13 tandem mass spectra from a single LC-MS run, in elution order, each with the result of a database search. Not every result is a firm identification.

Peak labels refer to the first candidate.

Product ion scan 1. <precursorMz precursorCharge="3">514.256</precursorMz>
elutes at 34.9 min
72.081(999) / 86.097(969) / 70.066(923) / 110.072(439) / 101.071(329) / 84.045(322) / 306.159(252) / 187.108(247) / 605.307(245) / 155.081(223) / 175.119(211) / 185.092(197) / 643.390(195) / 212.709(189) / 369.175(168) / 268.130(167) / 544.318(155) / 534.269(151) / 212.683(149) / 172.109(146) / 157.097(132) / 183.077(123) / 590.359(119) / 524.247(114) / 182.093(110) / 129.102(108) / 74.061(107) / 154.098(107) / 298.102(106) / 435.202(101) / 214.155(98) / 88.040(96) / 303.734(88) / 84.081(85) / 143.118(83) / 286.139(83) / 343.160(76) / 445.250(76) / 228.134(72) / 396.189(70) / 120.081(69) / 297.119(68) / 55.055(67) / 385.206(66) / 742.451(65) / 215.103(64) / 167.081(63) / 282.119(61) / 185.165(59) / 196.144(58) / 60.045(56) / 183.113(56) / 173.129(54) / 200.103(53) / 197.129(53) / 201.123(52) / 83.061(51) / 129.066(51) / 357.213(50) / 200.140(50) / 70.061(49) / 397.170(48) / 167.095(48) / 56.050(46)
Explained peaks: 175.119 (y1), 306.159 (y2), 435.202 (y3), 534.269 (y4), 605.307 (y5), 200.103 (b2), 182.093 (b2-H2O), 183.077 (b2-NH3), 297.119 (b3-H2O), 298.102 (b3-NH3), 396.189 (b4-H2O), 397.170 (b4-NH3), 524.247 (b5-H2O), 101.071 (a1), 172.109 (a2), 173.129 (internal IS-CO), 183.113 (internal IS-H2O), 187.108 (internal DV-CO), 200.140 (internal VQ-CO), 201.123 (internal IS), 215.103 (internal DV), 228.134 (internal VQ), 282.119 (internal SGH), 286.139 (internal ADV), 343.160 (internal DVQ), 60.045 (Imm-S), 72.081 (Imm-V), 84.045 (Imm-E-H2O), 86.097 (Imm-L/I), 88.040 (Imm-D), 110.072 (Imm-H)
First choice: QADVQISGHAVEMR (prob. 90%)

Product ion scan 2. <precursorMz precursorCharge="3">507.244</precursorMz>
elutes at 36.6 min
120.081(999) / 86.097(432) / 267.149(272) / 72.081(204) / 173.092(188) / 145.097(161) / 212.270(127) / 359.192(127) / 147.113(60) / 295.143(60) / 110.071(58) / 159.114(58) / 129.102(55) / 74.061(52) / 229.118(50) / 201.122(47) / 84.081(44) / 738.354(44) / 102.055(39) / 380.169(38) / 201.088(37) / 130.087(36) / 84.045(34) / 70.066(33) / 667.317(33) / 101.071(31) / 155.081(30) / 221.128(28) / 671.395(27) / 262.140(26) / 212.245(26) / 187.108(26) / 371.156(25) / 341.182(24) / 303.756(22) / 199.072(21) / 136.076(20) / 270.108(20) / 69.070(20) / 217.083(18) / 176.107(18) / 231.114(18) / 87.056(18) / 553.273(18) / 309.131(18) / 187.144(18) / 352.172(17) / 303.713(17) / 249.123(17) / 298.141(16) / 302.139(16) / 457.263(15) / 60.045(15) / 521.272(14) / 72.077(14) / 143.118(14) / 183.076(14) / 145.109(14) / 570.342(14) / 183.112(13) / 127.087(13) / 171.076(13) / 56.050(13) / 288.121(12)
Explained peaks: 147.113 (y1), 74.061 (y1^2), 262.140 (y2), 359.192 (y3), 553.273 (y5), 667.317 (y6), 738.354 (y7), 295.143 (b2), 129.102 (y1-H2O), 130.087 (y1-NH3), 341.182 (y3-H2O), 267.149 (a2), 145.097 (internal TA-CO), 155.081 (internal TA-H2O), 159.114 (internal SV-CO), 173.092 (internal TA), 183.076 (internal AE-H2O), 187.108 (internal SV), 199.072 (internal ES-H2O), 201.088 (internal AE), 217.083 (internal ES), 221.128 (internal FT-CO), 231.114 (internal FT-H2O), 249.123 (internal FT), 270.108 (internal AES-H2O), 288.121 (internal AES), 309.131 (internal NGH), 380.169 (internal ANGH), 60.045 (Imm-S), 70.066 (Imm-P), 72.081 (Imm-V), 84.045 (Imm-E-H2O), 84.081 (Imm-K-NH3), 87.056 (Imm-N), 102.055 (Imm-E), 110.071 (Imm-H), 120.081 (Imm-F)
First choice: FFTAESVANGHPDK (prob. 99%)

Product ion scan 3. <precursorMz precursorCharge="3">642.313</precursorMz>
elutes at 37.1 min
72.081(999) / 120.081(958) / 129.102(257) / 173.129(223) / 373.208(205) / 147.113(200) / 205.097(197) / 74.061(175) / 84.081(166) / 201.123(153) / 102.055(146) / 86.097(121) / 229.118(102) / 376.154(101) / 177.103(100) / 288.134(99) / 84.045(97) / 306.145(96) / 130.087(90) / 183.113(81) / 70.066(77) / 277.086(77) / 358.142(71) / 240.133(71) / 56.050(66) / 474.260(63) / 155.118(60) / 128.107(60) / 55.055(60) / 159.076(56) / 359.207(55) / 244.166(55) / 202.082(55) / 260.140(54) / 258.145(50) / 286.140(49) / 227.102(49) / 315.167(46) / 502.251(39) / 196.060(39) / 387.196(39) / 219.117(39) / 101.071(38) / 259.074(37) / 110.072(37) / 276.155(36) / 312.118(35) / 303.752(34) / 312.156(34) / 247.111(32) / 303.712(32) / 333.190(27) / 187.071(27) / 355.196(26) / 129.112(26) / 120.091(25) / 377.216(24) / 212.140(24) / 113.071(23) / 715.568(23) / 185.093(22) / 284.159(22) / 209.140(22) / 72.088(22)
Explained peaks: 147.113 (y1), 74.061 (y1^2), 276.155 (y2), 373.208 (y3), 474.260 (y4), 205.097 (b2), 306.145 (b3), 129.102 (y1-H2O), 130.087 (y1-NH3), 258.145 (y2-H2O), 355.196 (y3-H2O), 229.118 (y4-NH3^2), 288.134 (b3-H2O), 177.103 (a2), 159.076 (internal GT), 173.129 (internal TV-CO), 183.113 (internal TV-H2O), 187.071 (internal AD), 201.123 (internal TV), 219.117 (internal M[Oxidation]V-CO), 227.102 (internal PE), 247.111 (internal M[Oxidation]V), 259.074 (internal EM[Oxidation]-H2O), 277.086 (internal EM[Oxidation]), 286.140 (internal VAD), 358.142 (internal VEM[Oxidation]-H2O), 376.154 (internal VEM[Oxidation]), 70.066 (Imm-P), 72.081 (Imm-V), 84.045 (Imm-E-H2O), 84.081 (Imm-K-NH3), 102.055 (Imm-E), 120.081 (Imm-F)
First choice: FGTVEM[Oxidation]VEVADEKTPEK (prob. 90%)

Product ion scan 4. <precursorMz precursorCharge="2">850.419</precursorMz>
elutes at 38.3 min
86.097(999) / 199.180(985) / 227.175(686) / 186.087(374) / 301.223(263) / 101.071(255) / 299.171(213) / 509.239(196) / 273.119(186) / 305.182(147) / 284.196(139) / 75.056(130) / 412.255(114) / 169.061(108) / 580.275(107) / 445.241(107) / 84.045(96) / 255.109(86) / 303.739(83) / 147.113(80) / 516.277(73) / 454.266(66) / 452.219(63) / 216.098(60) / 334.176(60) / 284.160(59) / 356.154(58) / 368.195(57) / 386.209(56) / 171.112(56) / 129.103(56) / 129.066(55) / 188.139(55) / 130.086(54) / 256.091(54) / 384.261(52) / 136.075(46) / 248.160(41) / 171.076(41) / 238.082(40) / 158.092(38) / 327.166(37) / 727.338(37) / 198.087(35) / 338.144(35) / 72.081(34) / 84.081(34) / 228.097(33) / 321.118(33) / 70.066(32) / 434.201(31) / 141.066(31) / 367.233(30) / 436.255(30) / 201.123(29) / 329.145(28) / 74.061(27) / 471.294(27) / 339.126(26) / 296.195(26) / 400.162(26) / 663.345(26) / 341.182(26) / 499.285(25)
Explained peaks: 147.113 (y1), 248.160 (y2), 305.182 (y3), 452.219 (y4), 509.239 (y5), 580.275 (y6), 727.338 (y7), 227.175 (b2), 284.196 (b3), 412.255 (b4), 499.285 (b5), 129.103 (y1-H2O), 130.086 (y1-NH3), 445.241 (y5-CH4SO), 516.277 (y6-CH4SO), 663.345 (y7-CH4SO), 199.180 (a2), 384.261 (a4), 471.294 (a5), 129.066 (internal AG), 158.092 (internal GQ-CO), 171.112 (internal LG), 186.087 (internal GQ), 198.087 (internal QS-H2O), 216.098 (internal QS), 255.109 (internal GQS-H2O), 273.119 (internal GQS), 299.171 (internal LGQ), 74.061 (Imm-T), 84.045 (Imm-Q-NH3), 84.081 (Imm-K-NH3), 86.097 (Imm-L/I), 101.071 (Imm-Q)
First choice: LLGQSTGTGGTFAGM[Oxidation]GTK (prob. 99%)

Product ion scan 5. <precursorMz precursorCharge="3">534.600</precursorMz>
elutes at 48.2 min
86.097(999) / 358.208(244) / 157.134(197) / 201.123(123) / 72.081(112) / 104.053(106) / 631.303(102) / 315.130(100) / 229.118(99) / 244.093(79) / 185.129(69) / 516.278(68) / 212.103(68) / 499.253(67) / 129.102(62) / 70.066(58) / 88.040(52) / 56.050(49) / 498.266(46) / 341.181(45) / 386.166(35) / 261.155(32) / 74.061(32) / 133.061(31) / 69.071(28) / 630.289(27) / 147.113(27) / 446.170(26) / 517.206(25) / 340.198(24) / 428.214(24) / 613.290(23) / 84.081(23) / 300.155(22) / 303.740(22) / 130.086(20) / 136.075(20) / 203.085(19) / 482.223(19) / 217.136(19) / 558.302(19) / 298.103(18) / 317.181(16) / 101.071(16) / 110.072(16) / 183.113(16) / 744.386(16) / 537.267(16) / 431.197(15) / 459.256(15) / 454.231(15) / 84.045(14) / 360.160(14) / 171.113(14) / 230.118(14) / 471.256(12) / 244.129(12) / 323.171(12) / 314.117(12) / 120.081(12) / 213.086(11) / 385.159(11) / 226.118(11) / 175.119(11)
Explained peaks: 147.113 (y1), 74.061 (y1^2), 261.155 (y2), 358.208 (y3), 459.256 (y4), 516.278 (y5), 631.303 (y6), 744.386 (y7), 185.129 (b2), 300.155 (b3), 428.214 (b4), 499.253 (b5), 630.289 (b6), 129.102 (y1-H2O), 130.086 (y1-NH3), 244.129 (y2-NH3), 340.198 (y3-H2O), 341.181 (y3-NH3), 498.266 (y5-H2O), 613.290 (y6-H2O), 482.223 (b5-NH3), 157.134 (a2), 471.256 (a5), 201.123 (internal ID-CO), 203.085 (internal AM), 212.103 (internal PN), 229.118 (internal ID), 244.093 (internal DQ), 315.130 (internal DQA), 360.160 (internal MID), 431.197 (internal AMID), 446.170 (internal DQAM), 70.066 (Imm-P), 84.045 (Imm-Q-NH3), 84.081 (Imm-K-NH3), 86.097 (Imm-L/I), 88.040 (Imm-D), 101.071 (Imm-Q), 104.053 (Imm-M)
First choice: AIDQAMIDLDGTPNK (prob. 99%)

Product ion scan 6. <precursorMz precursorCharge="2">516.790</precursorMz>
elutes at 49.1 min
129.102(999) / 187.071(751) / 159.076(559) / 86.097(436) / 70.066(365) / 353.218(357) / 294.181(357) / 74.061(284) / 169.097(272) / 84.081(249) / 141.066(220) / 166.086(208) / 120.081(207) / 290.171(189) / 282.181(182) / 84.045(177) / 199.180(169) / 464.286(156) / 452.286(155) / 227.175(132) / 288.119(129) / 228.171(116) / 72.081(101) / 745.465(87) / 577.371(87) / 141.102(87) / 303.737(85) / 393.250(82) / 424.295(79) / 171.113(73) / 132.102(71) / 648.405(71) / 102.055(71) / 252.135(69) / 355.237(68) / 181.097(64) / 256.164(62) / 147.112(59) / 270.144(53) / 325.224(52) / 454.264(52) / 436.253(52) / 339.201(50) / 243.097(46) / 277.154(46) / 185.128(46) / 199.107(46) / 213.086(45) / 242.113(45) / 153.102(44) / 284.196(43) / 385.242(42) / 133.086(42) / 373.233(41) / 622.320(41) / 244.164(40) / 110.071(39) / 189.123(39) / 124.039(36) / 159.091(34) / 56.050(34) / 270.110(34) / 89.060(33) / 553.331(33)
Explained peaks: 166.086 (y1), 294.181 (y2), 393.250 (y3), 464.286 (y4), 577.371 (y5), 648.405 (y6), 745.465 (y7), 373.233 (y7^2), 187.071 (b2), 288.119 (b3), 277.154 (y2-NH3), 270.110 (b3-H2O), 622.320 (b7-H2O), 159.076 (a2), 141.102 (internal PA-CO), 169.097 (internal PA), 171.113 (internal AV), 181.097 (internal TP-H2O), 185.128 (internal AI), 199.107 (internal TP), 228.171 (internal VK), 252.135 (internal TPA-H2O), 256.164 (internal AIA), 270.144 (internal TPA), 282.181 (internal PAI), 284.196 (internal IAV), 353.218 (internal PAIA), 452.286 (internal PAIAV), 70.066 (Imm-P), 72.081 (Imm-V), 74.061 (Imm-T), 84.045 (Imm-E-H2O), 84.081 (Imm-K-NH3), 86.097 (Imm-L/I), 102.055 (Imm-E), 120.081 (Imm-F)
First choice: GETPAIAVKF (prob. 99%)

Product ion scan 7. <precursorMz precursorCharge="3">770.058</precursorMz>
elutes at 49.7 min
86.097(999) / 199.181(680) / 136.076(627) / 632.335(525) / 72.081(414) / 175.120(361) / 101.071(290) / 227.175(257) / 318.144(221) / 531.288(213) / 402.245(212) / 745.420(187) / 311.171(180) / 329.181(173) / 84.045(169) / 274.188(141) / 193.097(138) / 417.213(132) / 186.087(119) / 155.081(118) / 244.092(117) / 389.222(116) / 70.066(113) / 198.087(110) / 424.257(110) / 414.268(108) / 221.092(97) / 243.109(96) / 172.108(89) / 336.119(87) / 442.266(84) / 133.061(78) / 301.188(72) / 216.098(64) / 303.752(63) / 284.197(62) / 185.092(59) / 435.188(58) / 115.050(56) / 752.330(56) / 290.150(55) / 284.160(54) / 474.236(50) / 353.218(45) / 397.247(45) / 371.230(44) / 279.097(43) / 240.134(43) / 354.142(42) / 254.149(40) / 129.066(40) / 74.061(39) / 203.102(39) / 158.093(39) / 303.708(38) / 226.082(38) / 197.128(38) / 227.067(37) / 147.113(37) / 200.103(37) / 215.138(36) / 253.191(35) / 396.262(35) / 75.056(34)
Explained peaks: 175.120 (y1), 274.188 (y2), 402.245 (y3), 531.288 (y4), 632.335 (y5), 745.420 (y6), 227.175 (b2), 284.197 (b3), 371.230 (b4), 442.266 (b5), 158.093 (y1-NH3), 353.218 (b4-H2O), 424.257 (b5-H2O), 199.181 (a2), 414.268 (a5), 115.050 (internal GG), 155.081 (internal PG), 186.087 (internal QG), 193.097 (internal GY-CO), 197.128 (internal LT-H2O), 198.087 (internal GSA-H2O), 215.138 (internal LT), 216.098 (internal GSA), 221.092 (internal GY), 243.109 (internal QGG), 244.092 (internal DQ), 279.097 (internal YD), 318.144 (internal PGY), 329.181 (internal IGSA), 336.119 (internal GYD), 417.213 (internal PGYV), 435.188 (internal VGYD), 474.236 (internal PGYVG), 70.066 (Imm-P), 72.081 (Imm-V), 74.061 (Imm-T), 84.045 (Imm-E-H2O), 86.097 (Imm-L/I), 101.071 (Imm-Q), 136.076 (Imm-Y)
First choice: LIGSAPGYVGYDQGGQLTEQVR (prob. 90%)

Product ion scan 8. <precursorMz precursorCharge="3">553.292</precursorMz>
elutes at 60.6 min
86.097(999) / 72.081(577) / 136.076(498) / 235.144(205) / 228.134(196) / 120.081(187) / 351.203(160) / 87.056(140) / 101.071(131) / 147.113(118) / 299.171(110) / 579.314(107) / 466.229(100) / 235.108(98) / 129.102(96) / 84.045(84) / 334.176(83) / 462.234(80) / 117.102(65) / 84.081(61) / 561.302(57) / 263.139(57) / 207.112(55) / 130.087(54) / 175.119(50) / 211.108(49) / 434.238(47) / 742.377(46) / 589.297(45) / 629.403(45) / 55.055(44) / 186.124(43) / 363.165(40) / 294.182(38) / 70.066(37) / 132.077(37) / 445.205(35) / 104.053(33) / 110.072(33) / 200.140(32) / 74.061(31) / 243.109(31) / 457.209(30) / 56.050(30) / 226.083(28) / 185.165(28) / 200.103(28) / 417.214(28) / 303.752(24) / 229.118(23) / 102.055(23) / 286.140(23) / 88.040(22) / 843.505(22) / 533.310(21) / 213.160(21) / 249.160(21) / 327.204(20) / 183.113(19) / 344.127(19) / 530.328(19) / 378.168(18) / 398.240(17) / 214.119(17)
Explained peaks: 147.113 (y1), 74.061 (y1^2), 294.182 (y2), 351.203 (y3), 466.229 (y4), 579.314 (y5), 742.377 (y6), 228.134 (b2), 299.171 (b3), 462.234 (b4), 561.302 (b5), 129.102 (y1-H2O), 130.087 (y1-NH3), 334.176 (y3-NH3), 211.108 (b2-NH3), 445.205 (b4-NH3), 200.140 (a2), 434.238 (a4), 533.310 (a5), 185.165 (internal VL-CO), 200.103 (internal QA), 207.112 (internal AY-CO), 213.160 (internal VL), 229.118 (internal LD), 235.108 (internal AY), 235.144 (internal YV-CO), 243.109 (internal NQ), 263.139 (internal YV), 286.140 (internal LDG), 327.204 (internal VLN), 363.165 (internal QAY), 72.081 (Imm-V), 84.045 (Imm-Q-NH3), 84.081 (Imm-K-NH3), 86.097 (Imm-L/I), 87.056 (Imm-N), 88.040 (Imm-D), 101.071 (Imm-Q), 120.081 (Imm-F), 136.076 (Imm-Y)
First choice: VQAYVLNQYLDGFK (prob. 99%)

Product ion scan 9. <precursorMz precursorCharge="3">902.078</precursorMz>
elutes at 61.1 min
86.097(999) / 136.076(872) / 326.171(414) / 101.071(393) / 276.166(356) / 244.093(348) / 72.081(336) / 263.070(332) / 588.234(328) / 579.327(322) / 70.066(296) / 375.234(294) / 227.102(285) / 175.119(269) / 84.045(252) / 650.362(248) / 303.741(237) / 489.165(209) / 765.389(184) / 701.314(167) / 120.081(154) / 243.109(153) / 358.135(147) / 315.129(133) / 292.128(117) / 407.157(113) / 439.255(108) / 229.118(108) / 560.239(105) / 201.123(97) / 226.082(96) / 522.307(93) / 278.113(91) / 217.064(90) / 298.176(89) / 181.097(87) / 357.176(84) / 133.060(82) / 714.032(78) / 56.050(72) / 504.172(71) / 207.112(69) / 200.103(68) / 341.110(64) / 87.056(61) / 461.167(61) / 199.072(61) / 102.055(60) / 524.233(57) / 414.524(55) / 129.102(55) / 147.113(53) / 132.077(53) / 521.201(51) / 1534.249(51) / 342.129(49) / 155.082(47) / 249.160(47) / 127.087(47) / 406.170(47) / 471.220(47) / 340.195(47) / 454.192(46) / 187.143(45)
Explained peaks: 175.119 (y1), 276.166 (y2), 375.234 (y3), 522.307 (y4), 579.327 (y5), 650.362 (y6), 765.389 (y7), 263.070 (b2), 489.165 (b4), 588.234 (b5), 701.314 (b6), 199.072 (b2-CH4SO), 524.233 (b5-CH4SO), 461.167 (a4), 560.239 (a5), 200.103 (internal QA), 201.123 (internal VT), 227.102 (internal PE), 229.118 (internal EV), 243.109 (internal NQ), 244.093 (internal QD), 278.113 (internal YN), 292.128 (internal YQ), 315.129 (internal DQA), 326.171 (internal PEV), 342.129 (internal DPE), 357.176 (internal QDL), 358.135 (internal NQD), 406.170 (internal YNQ), 407.157 (internal YQD), 439.255 (internal PEVL), 471.220 (internal NQDL), 521.201 (internal YNQD), 70.066 (Imm-P), 72.081 (Imm-V), 84.045 (Imm-E-H2O), 86.097 (Imm-L/I), 87.056 (Imm-N), 101.071 (Imm-Q), 102.055 (Imm-E), 120.081 (Imm-F), 136.076 (Imm-Y)
First choice: M[Oxidation]DPEVLYNQDLDQAYQDAGFVTR (prob. 99%)

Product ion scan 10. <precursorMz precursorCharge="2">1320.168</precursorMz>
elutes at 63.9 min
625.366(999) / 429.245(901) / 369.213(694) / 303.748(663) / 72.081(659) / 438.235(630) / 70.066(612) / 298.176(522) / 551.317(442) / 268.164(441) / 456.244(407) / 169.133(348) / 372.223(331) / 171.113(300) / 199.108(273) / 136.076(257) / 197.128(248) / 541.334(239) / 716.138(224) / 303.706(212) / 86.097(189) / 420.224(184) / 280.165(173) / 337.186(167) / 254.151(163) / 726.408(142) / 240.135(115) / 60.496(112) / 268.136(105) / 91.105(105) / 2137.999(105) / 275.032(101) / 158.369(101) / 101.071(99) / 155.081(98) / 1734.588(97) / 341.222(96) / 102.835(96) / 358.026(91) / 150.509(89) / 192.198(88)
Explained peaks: 372.223 (y3), 429.245 (y4), 625.366 (y6), 726.408 (y7), 199.108 (b2), 298.176 (b3), 369.213 (b4), 456.244 (b5), 280.165 (b3-H2O), 438.235 (b5-H2O), 551.317 (b6-H2O), 171.113 (a2), 155.081 (internal GP), 169.133 (internal PV-CO), 197.128 (internal PV), 254.151 (internal PVG), 268.164 (internal PVA), 70.066 (Imm-P), 72.081 (Imm-V), 86.097 (Imm-L/I), 101.071 (Imm-Q), 136.076 (Imm-Y)
First choice: TPVASIYYDGGLGDVEYLTPVGPQK (prob. 90%)

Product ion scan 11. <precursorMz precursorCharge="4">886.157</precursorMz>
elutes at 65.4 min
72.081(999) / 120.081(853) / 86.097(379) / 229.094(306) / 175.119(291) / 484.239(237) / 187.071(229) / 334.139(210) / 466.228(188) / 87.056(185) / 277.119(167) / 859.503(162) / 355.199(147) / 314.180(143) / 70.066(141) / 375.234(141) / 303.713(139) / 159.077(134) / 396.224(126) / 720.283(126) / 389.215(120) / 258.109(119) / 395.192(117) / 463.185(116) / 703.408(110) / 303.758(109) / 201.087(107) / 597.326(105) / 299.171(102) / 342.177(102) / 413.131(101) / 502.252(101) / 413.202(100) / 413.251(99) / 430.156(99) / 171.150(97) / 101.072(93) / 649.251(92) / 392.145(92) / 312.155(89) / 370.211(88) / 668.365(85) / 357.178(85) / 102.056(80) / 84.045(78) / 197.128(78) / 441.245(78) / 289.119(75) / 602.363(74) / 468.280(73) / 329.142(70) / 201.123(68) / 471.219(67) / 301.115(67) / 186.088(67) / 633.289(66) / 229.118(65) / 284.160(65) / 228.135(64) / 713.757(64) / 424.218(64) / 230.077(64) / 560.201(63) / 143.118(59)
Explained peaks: 175.119 (y1), 389.215 (y3), 633.289 (y5), 187.071 (b2), 334.139 (b3), 463.185 (b4), 649.251 (b6), 720.283 (b7), 560.201 (b5-H2O), 159.077 (a2), 186.088 (internal NA), 201.087 (internal AE), 201.123 (internal EV-CO), 228.135 (internal VQ), 229.094 (internal GGN), 229.118 (internal EV), 230.077 (internal DN), 258.109 (internal DAA), 277.119 (internal FE), 299.171 (internal AVQ), 301.115 (internal DNA), 342.177 (internal GGNL), 357.178 (internal DAAV), 370.211 (internal AAVQ), 392.145 (internal FED), 430.156 (internal DNAE), 70.066 (Imm-P), 72.081 (Imm-V), 84.045 (Imm-E-H2O), 86.097 (Imm-L/I), 87.056 (Imm-N), 101.072 (Imm-Q), 102.056 (Imm-E), 120.081 (Imm-F)
First choice: DAFEDAAVQAAVDNAEVVGGNLPEEM[Oxidation]IHEDVDR (prob. 90%)
Likely co-fragmented peptide: ESLTALAEVGVTNLSLR, 2+, precursor 886.99. Ions: 375.234 (y3), 502.252 (b5), 602.363 (y5), 703.408 (y6), 859.503 (y8)

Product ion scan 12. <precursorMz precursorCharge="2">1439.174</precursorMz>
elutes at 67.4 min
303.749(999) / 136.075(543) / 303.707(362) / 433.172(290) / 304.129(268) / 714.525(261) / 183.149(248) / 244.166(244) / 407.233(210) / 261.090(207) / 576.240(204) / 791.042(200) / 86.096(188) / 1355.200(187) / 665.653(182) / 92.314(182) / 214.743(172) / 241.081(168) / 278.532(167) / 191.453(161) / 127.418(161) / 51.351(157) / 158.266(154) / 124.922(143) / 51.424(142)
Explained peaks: 244.166 (y2), 407.233 (y3), 241.081 (b2-H2O), 86.096 (Imm-L/I), 136.075 (Imm-Y)
First choice: EEGYTEMITPIVVNDSAMFGTGQYPK (prob. 60%)

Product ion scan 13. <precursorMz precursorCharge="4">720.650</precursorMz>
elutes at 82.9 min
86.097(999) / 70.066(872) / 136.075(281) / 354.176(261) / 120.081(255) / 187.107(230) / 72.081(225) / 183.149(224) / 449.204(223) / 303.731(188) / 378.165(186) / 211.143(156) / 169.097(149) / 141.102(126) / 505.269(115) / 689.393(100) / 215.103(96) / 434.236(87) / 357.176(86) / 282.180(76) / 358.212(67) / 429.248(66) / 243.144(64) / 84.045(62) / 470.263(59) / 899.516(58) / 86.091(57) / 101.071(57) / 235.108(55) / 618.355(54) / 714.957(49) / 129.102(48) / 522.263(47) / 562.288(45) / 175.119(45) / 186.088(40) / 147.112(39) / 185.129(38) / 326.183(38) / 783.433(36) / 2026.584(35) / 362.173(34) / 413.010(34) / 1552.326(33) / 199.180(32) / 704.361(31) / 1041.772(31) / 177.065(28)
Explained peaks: 175.119 (y1), 434.236 (y4), 505.269 (y5), 618.355 (y6), 689.393 (y7), 899.516 (y9), 215.103 (b2), 378.165 (b3), 449.204 (b4), 562.288 (b5), 187.107 (a2), 141.102 (internal AP-CO), 169.097 (internal AP), 183.149 (internal LP-CO), 185.129 (internal AI), 186.088 (internal GQ), 211.143 (internal LP), 235.108 (internal YA), 282.180 (internal API), 354.176 (internal PAGQ), 357.176 (internal AIGD), 358.212 (internal PLF), 429.248 (internal PLFA), 522.263 (internal PAGQPA), 70.066 (Imm-P), 72.081 (Imm-V), 84.045 (Imm-Q-NH3), 86.097 (Imm-L/I), 101.071 (Imm-Q), 120.081 (Imm-F), 136.075 (Imm-Y)
First choice: DVYAIGDAILPLFAPAGQPAPIALASTAR (prob. 90%)

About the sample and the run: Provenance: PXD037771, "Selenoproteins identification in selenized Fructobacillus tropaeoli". Sample: Fructobacillus tropaeoli. The study examines how the lactic acid bacterium Fructobacillus tropaeoli CRL 2034 makes selenoproteins. Cells were grown with 0 or 5 ppm selenium, and their cell-free extracts were separated by size-exclusion chromatography with selenium detection by ICP-MS. The main selenium peak was then digested and analysed by shotgun proteomics. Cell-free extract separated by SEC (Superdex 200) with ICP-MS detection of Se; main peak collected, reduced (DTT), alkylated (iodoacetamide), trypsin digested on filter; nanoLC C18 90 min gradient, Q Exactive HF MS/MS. Digestion of the proteins employed trypsin. MS2 spectra: HCD, acquired on Q Exactive HF.